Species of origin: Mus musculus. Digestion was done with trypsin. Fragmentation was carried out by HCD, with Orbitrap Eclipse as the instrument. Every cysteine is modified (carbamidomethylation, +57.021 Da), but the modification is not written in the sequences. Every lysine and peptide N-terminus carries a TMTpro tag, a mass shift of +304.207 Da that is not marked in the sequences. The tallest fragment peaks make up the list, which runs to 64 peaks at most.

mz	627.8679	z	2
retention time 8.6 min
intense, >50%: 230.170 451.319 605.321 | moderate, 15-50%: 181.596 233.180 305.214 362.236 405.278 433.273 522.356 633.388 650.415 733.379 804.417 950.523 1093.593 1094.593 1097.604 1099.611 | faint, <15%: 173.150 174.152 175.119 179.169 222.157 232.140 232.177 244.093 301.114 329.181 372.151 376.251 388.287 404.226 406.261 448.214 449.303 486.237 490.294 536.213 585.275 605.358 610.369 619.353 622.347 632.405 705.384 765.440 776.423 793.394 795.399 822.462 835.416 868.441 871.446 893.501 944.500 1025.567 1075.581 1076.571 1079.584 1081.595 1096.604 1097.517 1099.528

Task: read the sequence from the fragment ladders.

The precursor sits at m/z 627.8679 with charge 2+, so the neutral mass is 1253.721 Da.

y series | from C-terminus | start H2O + H+ (19.018):
y1 451.319: +432.301 = K(+304.21)
y2 522.356: +71.037 = A
y3 650.415: +128.059 = Q
y4 765.440: +115.025 = D
y5 822.462: +57.022 = G
y6 893.501: +71.039 = A
Mass difference, last y ion to MH+: 361.23 = G with the terminal +304.21

The b series goes from the N-terminus, and its starting value is a proton (1.007):
b1 362.236: +361.229 = G with the terminal +304.21
b2 433.273: +71.037 = A
b3 490.294: +57.021 = G
b4 605.321: +115.027 = D
b5 733.379: +128.058 = Q
b6 804.417: +71.038 = A
Taking water and the last b ion from MH+ leaves 432.30 = K(+304.21)

The assignment is GAGDQAK, and calculation gives its mass as 1253.722 Da.

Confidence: high, 99%
Peak identities: b4 605.321; y1 451.319; b5 733.379; intact tag 305.214; b1 362.236; y3 650.415; y2 522.356; b6 804.417; b2 433.273; y3-NH3 633.388; a2 405.278; y6 893.501; y5 822.462; b3 490.294; a5 705.384; a6 776.423; int. DQ 244.093; int. GDQ 301.114; y4 765.440; y3-H2O 632.405; parent-NH3++ 619.353; int. AGDQ 372.151